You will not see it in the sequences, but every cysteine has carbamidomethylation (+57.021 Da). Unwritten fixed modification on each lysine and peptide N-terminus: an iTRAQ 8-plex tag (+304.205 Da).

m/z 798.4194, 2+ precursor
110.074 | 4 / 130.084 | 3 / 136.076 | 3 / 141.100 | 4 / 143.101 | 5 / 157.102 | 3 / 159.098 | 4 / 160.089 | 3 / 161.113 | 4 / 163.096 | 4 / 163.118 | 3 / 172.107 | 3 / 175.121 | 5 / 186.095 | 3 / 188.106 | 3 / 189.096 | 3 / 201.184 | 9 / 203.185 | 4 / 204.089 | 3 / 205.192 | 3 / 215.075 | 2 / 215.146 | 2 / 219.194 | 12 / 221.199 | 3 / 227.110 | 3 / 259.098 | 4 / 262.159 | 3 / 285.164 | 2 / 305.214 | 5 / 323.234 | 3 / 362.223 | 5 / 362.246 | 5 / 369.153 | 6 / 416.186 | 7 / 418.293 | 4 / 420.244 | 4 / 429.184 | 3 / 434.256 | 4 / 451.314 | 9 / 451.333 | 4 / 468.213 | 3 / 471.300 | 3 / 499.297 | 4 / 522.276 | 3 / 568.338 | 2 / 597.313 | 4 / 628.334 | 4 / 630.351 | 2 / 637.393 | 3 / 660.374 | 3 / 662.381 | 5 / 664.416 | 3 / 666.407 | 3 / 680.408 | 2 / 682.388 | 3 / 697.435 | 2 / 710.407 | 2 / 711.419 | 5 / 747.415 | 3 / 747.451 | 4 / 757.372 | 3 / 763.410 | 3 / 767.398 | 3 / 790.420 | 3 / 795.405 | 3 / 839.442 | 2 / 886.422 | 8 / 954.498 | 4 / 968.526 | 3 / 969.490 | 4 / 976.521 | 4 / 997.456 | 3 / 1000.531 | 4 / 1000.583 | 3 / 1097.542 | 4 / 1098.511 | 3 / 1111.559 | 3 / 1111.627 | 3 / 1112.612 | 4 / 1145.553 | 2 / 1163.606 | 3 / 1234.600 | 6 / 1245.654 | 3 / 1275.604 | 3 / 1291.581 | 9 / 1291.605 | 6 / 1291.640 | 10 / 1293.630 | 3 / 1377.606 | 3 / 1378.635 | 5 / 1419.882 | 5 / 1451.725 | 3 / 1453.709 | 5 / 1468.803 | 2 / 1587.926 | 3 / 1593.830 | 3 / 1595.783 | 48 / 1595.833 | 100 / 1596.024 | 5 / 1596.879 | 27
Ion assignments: [(175.121, "y1"), (597.313, "y4"), (710.407, "y5"), (839.442, "y6"), (1097.542, "y8"), (1234.600, "y9"), (499.297, "b2"), (628.334, "b3"), (757.372, "b4"), (886.422, "b5"), (471.300, "a2"), (110.074, "immonium H"), (305.214, "whole tag")]
ID: GHEEELFQFR
Confidence in the match: 90%
Alternatives: none in contention
Modified residues: only the fixed ones
Theoretical neutral mass: 1594.8047 Da
Precursor mass error: +12.3 ppm
Share of listed intensity explained: 10%
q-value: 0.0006
Source protein: peptidylprolyl isomerase (Ahy_A04g019835, A0A445DGU8)
Location: 310-319
Species: Arachis hypogaea
Measured neutral mass: 1594.824 Da
Order not fixed by the main ion series: F7-F9

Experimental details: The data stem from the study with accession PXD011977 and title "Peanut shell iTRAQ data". Sample origin: Arachis hypogaea. Sample details: run type: fraction series; material: shell; extract: high-pH reversed-phase peptide fraction; itraq channels: mixed treatment conditions. Proteolytic enzyme: trypsin. Spectra from TripleTOF 5600.